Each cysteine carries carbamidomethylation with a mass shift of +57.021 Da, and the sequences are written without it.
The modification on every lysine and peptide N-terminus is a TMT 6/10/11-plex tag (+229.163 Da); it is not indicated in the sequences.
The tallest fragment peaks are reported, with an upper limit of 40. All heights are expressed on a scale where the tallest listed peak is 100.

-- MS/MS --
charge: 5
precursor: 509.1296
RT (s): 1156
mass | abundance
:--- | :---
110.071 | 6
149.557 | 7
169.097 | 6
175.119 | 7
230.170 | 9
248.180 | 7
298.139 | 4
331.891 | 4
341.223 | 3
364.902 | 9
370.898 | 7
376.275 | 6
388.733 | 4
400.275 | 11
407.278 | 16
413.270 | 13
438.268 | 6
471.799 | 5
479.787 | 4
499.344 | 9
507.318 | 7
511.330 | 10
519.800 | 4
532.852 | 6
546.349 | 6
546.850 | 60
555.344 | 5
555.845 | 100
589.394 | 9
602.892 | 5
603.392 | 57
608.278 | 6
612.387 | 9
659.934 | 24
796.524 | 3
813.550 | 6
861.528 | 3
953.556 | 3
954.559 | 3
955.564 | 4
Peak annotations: 175.119: y1 +R; 813.550: y5; 407.278: y5^2; 471.799: y6^2 +E; 507.318: y7^2 +A; 555.845: y8^2 +P; 370.898: y8^3; 612.387: y9^2 +I; 413.270: b3^2 +HTK; 511.330: b5^2 +PV; 341.223: b5^3; 546.850: b6^2 +A; 364.902: b6^3; 603.392: b7^2 +I; 659.934: b8^2 +I; 796.524: y5-NH3; 169.097: internal PA; 298.139: internal PAE; 110.071: Imm-H; 230.170: cleaved tag
Sequence: HTKPVAIIIPAEPALKR
Match confidence: 99%
Formula: C110[13C]12H208N27[15N]3O27 | Calculated monoisotopic mass: 2540.6139 Da | Precursor mass error: -0.9 ppm | From protein: AMP-dependent synthetase/ligase domain-containing protein (CTHT_0030170, G0S3P9) | Observed mass: 2540.612 Da

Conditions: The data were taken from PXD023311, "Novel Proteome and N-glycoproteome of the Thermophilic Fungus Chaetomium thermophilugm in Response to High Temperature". Sample species: Thermochaetoides thermophila. Recorded for this sample: strain: CGMCC 3.17990; material: mycelium; medium: CCM medium; time: 3 days growth; temperature: 30, 50 and 55 °C mixed in one TMT set; fraction: 15. Proteins were proteolysed with trypsin. Peptides were fragmented with HCD and the spectra were recorded on Q Exactive Plus.